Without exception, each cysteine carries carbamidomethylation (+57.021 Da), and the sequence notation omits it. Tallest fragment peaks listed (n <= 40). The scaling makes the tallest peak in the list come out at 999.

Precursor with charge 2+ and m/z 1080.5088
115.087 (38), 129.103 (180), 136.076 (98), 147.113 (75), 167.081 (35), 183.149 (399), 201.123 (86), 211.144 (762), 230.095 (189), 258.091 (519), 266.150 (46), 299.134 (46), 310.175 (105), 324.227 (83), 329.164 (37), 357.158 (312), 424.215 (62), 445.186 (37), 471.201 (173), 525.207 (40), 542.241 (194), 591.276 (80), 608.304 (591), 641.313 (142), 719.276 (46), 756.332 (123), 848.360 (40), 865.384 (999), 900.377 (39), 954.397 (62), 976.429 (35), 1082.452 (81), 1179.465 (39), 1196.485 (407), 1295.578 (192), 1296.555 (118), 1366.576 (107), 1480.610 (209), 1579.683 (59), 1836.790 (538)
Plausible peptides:
  IPIPCVNAVDSEPCPSNYK [99%]
Mods: only the fixed ones; Precursor error: +0.1 ppm; Matched intensity: 89%; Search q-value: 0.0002; Protein match: Histone-lysine N-methyltransferase EHMT1 (EHMT1, Q9H9B1); Position in protein: 1021-1039; Protein's organism: Homo sapiens; Measured neutral mass: 2159.003 Da
Peak assignments: {"129.103": "y1-H2O", "136.076": "immonium Y", "147.113": "y1", "183.149": "a2", "211.144": "b2", "230.095": "internal-PC-CO", "258.091": "internal-PC", "299.134": "internal-PSN", "310.175": "y2", "324.227": "b3", "357.158": "internal-PCV", "424.215": "y3", "445.186": "internal-CVNA", "471.201": "internal-PCVN", "542.241": "internal-PCVNA", "591.276": "y5-NH3", "608.304": "y5", "719.276": "internal-PCPSNY", "848.360": "y7-NH3", "865.384": "y7", "976.429": "y8-H2O", "1179.465": "y10-NH3", "1196.485": "y10", "1295.578": "y11", "1366.576": "y12", "1480.610": "y13", "1579.683": "y14", "1836.790": "y16"}

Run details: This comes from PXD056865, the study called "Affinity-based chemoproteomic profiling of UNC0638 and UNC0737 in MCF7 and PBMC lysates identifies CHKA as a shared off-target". This one is from Homo sapiens. Recorded for this sample: strain: MCF7; material: whole cell lysate; extract: affinity pull-down on immobilised UNC0965 (biotinylated UNC0638). Peptides were produced with trypsin as the protease. Instrument used: Q Exactive. These are deconvoluted peaks, so an ion of higher charge, the precursor included, can appear at its 1+ m/z.